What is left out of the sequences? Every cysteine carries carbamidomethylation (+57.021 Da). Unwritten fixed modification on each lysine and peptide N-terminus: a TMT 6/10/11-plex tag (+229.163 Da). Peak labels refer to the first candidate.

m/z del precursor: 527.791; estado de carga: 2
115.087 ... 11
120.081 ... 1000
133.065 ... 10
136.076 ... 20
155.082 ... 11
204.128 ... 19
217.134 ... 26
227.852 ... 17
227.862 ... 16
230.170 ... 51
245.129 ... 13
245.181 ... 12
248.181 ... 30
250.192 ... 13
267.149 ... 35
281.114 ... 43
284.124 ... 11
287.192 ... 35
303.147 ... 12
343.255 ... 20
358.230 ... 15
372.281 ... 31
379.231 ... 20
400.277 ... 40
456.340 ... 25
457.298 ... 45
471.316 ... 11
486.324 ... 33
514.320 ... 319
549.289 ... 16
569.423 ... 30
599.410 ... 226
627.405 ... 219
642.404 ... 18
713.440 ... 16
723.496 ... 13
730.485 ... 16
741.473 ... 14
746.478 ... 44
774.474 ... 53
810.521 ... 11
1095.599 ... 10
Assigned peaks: y(2) 281.114; b(1) 287.192; b(2) 400.277; b(3) 457.298; b(4) 514.320; b(5) 627.405; b(6) 774.474; a(2) 372.281; a(4) 486.324; a(5) 599.410; a(6) 746.478; imm(F) 120.081; cleaved tag 230.170
Suggested sequence: GIGGIFFD
Match probability: 0.98
PTMs: only the fixed ones | Explained intensity: 81% | Order not shown by the fragments: F7-D8

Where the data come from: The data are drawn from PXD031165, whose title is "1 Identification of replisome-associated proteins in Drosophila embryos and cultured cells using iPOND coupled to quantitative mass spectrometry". Species: Drosophila melanogaster. Conditions of this sample: extract: iPOND streptavidin pull-down of EdU-labelled nascent chromatin; multiplexed conditions: EdU pulse and thymidine chase replicates. enzyme=trypsin. The data were collected using HCD fragmentation.